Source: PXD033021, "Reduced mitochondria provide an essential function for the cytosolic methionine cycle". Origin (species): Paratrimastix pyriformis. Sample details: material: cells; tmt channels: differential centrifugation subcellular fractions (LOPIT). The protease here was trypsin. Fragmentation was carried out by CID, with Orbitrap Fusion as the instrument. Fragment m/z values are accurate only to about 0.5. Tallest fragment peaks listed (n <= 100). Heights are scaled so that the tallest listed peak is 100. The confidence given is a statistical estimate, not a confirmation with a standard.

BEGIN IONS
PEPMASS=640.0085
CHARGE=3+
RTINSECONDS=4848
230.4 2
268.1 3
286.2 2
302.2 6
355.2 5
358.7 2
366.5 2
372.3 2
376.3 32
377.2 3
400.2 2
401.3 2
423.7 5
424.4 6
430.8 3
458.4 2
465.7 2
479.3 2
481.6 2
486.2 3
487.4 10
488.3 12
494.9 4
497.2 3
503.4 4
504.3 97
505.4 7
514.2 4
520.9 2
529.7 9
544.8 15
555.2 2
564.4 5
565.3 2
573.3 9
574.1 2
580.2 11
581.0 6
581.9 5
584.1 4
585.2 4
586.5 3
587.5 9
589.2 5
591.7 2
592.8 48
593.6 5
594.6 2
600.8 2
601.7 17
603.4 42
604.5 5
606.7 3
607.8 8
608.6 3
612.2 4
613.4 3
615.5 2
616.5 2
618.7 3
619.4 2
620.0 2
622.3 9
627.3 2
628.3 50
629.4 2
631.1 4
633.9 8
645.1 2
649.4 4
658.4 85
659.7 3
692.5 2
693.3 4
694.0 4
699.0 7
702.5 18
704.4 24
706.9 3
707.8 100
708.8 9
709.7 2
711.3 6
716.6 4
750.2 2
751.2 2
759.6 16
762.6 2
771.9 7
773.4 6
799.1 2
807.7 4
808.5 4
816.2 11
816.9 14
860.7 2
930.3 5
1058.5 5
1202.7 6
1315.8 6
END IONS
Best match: (tmt)-NNMDPEQSGLVQK(tmt) [firm]
Modified residues: a TMT 6/10/11-plex tag on the N-terminus and a TMT 6/10/11-plex tag on K13; Elemental formula: C75[13C]8H138N20[15N]2O27S; Calculated mass: 1917.0032 Da; Precursor error: +0.3 ppm; Explained intensity: 57%; Backbone bonds with an ion: 9 of 12; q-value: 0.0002; Protein's organism: Paratrimastix pyriformis
Explained peaks: 376.3 = y1; 377.2 = y1 M+1; 430.8 = y6²⁺; 487.4 = y2-NH3; 494.9 = y7²⁺; 504.3 = y2; 505.4 = y2 M+1; 529.7 = b7²⁺; 573.3 = b8²⁺; 589.2 = b3; 592.8 = b9-H2O²⁺; 601.7 = b9²⁺; 603.4 = y3; 604.5 = y3 M+1; 658.4 = b10²⁺; 704.4 = b4; 707.8 = b11²⁺; 716.6 = y4; 930.3 = b6; 1058.5 = b7; 1202.7 = b9; 1315.8 = b10